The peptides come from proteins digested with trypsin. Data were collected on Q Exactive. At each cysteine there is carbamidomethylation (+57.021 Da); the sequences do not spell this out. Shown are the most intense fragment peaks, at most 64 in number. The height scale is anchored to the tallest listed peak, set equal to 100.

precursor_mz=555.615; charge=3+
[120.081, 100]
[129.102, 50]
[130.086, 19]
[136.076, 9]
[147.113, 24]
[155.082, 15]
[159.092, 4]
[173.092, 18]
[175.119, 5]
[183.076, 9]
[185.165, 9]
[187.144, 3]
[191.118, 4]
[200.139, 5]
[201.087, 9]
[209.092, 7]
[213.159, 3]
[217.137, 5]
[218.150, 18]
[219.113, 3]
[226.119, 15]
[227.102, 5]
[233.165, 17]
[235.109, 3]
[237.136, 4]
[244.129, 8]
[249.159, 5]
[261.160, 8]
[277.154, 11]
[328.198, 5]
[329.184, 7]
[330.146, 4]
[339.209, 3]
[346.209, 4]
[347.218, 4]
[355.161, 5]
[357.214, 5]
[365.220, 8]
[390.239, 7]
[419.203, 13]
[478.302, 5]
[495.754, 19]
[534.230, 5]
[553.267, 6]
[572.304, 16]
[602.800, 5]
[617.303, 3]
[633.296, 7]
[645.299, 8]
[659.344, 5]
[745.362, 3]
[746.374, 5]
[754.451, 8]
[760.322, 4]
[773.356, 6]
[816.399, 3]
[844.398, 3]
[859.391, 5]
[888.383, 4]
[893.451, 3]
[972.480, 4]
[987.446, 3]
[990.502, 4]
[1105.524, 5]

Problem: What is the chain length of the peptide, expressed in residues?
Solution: Residue count: 14.

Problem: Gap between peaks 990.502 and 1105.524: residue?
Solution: They sit 115.022 apart, and that matches aspartate (D) (residue mass 115.027).

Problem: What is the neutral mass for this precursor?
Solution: 1663.823 Da, i.e. (m/z − 1.00728) × 3.

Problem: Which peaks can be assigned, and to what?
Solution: y1 +K at 147.113; y2 +A at 218.150; y3 +Q at 346.209; y5 +PE at 572.304; y8 +FRD at 990.502; y8 2+ at 495.754; y9 +D at 1105.524; y9 2+ at 553.267; y10 2+ +V at 602.800; y11 2+ +L at 659.344; b2 +EA at 201.087; y1-H2O at 129.102; y1-NH3 at 130.086; y2-H2O at 200.139; y3-H2O at 328.198; y3-NH3 at 329.184; b2-H2O at 183.076; b3-H2O at 330.146; a2 at 173.092; int LV-CO at 185.165; int AF-CO at 191.118; int PE-H2O at 209.092; int LV at 213.159; int AF at 219.113; int PE at 227.102; int FL-CO at 233.165; int FL at 261.160; int PEQ at 355.161; int DFR at 419.203; int DFRD at 534.230; imm. F at 120.081

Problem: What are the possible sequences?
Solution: EAFLVDFRDPEQAK (confidence 0.99)